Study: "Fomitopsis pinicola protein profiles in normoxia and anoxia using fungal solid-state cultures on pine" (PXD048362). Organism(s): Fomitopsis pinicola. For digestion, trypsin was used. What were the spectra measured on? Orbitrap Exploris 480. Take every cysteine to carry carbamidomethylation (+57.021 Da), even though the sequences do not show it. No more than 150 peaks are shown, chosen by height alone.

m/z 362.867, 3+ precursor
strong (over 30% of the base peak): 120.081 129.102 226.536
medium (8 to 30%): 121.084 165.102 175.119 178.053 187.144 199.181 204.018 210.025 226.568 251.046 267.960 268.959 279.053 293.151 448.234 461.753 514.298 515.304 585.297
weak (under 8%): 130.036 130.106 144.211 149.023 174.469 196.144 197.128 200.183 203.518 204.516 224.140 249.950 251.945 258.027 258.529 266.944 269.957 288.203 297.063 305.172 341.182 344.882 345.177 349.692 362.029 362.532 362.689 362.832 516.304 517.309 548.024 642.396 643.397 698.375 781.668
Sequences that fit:
1. FQILHCLR (confidence 0.99)
Mods: only the fixed ones | Chemical formula: C49H79N15O11S | Calculated mass: 1085.5804 Da | Intensity explained: 35% | Backbone bonds with an ion: 5 of 7 | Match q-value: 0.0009
Ion assignments: 175.119: y_1+, 288.203: y_2+, 448.234: y_3+, 585.297: y_4+, 293.151: y_4++, 698.375: y_5+, 349.692: y_5++, 341.182: y_5-NH3++, 461.753: y_7-NH3++, 120.081: immonium F, 121.084: immonium F isotope